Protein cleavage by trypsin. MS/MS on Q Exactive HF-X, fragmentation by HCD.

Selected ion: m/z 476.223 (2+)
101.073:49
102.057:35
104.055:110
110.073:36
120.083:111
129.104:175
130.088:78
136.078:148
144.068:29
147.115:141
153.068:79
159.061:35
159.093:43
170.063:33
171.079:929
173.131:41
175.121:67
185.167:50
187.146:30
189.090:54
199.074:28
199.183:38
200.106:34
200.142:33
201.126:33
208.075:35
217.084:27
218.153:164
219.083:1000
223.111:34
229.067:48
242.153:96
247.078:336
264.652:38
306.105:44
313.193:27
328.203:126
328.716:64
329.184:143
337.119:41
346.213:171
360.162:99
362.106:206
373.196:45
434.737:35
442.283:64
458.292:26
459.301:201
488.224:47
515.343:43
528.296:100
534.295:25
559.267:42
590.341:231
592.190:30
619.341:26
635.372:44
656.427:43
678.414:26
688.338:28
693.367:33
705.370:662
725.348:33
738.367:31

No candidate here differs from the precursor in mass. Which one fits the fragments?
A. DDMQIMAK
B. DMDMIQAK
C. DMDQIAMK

B, sequence DMDMIQAK. Matching the b and y ions to the spectrum gives 4 for A, 8 for B and 5 for C.

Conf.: 99%
Marked peaks:
immonium Q: 101.073
immonium M: 104.055
y1-H2O: 129.104
y1-NH3: 130.088
y1: 147.115
internal-QA: 200.106
y2-H2O: 200.142
y2-NH3: 201.126
y2: 218.153
a2: 219.083
b2-H2O: 229.067
internal-IQ: 242.153
b2: 247.078
internal-IQA: 313.193
y3-H2O: 328.203
y3-NH3: 329.184
y3: 346.213
internal-DMI: 360.162
b3: 362.106
internal-MIQ: 373.196
y4: 459.301
internal-DMIQ: 488.224
y5: 590.341
y6-NH3: 688.338
y6: 705.370